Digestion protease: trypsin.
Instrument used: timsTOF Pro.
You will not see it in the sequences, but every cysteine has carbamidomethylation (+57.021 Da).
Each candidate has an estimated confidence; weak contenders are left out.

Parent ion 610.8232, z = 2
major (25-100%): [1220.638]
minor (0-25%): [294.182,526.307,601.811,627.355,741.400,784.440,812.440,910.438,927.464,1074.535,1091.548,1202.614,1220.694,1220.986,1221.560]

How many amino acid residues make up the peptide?
It contains 10 residues.

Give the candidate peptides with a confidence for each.
RLQQTNADFK - 0.99

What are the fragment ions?
294.182 [y2], 526.307 [b4], 627.355 [b5], 741.400 [b6], 812.440 [b7], 927.464 [b8], 1074.535 [b9], 910.438 [b8-NH3], 784.440 [a7], 601.811 [prec-H2O++], 1220.638 [prec]

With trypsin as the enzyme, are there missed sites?
It contains 1, located after R1.